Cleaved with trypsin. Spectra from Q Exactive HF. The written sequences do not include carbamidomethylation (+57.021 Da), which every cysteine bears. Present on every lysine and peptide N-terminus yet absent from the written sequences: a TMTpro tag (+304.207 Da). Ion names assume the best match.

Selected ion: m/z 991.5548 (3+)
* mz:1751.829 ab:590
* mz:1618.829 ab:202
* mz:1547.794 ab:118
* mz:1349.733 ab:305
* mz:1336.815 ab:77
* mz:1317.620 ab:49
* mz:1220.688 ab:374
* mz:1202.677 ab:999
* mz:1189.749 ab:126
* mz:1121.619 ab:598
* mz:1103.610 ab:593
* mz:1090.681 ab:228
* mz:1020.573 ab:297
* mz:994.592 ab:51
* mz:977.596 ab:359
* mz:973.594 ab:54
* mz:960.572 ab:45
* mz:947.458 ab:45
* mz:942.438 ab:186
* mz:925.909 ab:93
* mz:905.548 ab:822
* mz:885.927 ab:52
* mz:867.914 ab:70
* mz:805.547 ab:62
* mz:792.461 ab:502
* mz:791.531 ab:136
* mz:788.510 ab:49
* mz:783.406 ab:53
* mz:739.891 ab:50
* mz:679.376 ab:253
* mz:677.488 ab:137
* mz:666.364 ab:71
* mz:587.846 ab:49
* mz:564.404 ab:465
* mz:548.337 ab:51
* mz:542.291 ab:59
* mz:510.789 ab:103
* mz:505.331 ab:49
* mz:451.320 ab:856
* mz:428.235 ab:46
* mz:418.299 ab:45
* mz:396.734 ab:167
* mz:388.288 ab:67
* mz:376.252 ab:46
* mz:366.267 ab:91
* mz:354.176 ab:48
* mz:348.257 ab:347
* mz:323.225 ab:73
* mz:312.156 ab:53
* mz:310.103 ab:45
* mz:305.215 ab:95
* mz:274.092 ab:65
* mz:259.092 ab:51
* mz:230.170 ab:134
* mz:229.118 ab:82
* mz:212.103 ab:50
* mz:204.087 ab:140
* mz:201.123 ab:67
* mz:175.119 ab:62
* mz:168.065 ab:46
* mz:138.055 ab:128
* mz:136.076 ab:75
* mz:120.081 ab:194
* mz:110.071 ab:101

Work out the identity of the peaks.
451.32 is y1 | 564.40 is y2 | 677.49 is y3 | 791.53 is y4 | 977.60 is y6 | 1090.68 is y7 | 1189.75 is y8 | 1336.82 is y9 | 376.25 is b1 | 548.34 is b3 | 679.38 is b4 | 792.46 is b5 | 905.55 is b6 | 1020.57 is b7 | 1121.62 is b8 | 1220.69 is b9 | 1349.73 is b10 | 960.57 is y6-17 | 1103.61 is b8-18 | 1202.68 is b9-18 | 1547.79 is b12-18 | 1618.83 is b13-18 | 348.26 is a1 | 201.12 is int(TV) | 229.12 is int(LD) | 259.09 is int(EE) | 120.08 is F immonium | 305.22 is tag ion

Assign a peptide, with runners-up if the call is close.
AATMLLDTVEESAFVLADNLLK, probability 99%